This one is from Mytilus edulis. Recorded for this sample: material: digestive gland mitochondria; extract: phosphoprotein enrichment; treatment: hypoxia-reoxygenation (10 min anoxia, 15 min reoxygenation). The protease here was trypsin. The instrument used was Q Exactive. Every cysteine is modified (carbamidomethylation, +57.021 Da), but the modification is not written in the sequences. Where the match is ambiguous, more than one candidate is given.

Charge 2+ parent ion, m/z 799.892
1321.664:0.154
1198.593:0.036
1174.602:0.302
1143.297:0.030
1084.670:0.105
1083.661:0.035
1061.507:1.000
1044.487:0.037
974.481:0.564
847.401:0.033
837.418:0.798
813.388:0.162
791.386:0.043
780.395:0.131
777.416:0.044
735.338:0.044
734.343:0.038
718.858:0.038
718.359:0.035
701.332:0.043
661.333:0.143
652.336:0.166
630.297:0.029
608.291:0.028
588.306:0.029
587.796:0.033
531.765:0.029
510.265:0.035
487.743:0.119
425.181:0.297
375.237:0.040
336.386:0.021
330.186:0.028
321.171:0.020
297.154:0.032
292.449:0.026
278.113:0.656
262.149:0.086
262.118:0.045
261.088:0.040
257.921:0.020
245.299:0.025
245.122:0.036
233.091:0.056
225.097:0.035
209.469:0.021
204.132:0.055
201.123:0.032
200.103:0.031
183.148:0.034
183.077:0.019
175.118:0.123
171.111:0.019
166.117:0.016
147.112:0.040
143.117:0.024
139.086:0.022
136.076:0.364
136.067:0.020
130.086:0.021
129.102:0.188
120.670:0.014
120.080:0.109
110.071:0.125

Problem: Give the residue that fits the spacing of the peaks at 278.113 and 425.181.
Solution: That is a gap of 147.068, so it matches phenylalanine (F) (residue mass 147.068).

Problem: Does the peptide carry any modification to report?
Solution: No, there is none to report.

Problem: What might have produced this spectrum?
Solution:
* YNFLSHGQNYISR - 0.99

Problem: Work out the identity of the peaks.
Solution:
| m/z | ion |
|---|---|
| 175.118 | y(1) +R |
| 262.149 | y(2) +S |
| 375.237 | y(3) +I |
| 652.336 | y(5) +NY |
| 780.395 | y(6) +Q |
| 837.418 | y(7) +G |
| 974.481 | y(8) +H |
| 487.743 | y(8)²⁺ |
| 1061.507 | y(9) +S |
| 1174.602 | y(10) +L |
| 587.796 | y(10)²⁺ |
| 1321.664 | y(11) +F |
| 661.333 | y(11)²⁺ |
| 718.359 | y(12)²⁺ +N |
| 278.113 | b(2) +YN |
| 425.181 | b(3) +F |
| 245.122 | y(2)-NH3 |
| 1044.487 | y(9)-NH3 |
| 261.088 | b(2)-NH3 |
| 791.386 | precursor-NH3²⁺ |
| 201.123 | internal-LS |
| 225.097 | internal-SH |
| 262.118 | internal-NF |
| 110.071 | Imm-H |
| 120.080 | Imm-F |
| 136.076 | Imm-Y |
| 718.858 | y(12)²⁺ 13C |

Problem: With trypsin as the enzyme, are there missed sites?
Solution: Zero.

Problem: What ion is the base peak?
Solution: The peak at m/z 1061.507 belongs to y(9), i.e. the last 9 residues (SHGQNYISR), charge 1+.

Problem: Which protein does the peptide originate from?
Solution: 1,4-alpha-glucan branching enzyme (MEDL_23370, A0A8S3RKR2), residues 582 to 594.

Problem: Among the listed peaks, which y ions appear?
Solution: y1, y2, y3, y5, y6, y7, y8, y9, y10, y11 and y12.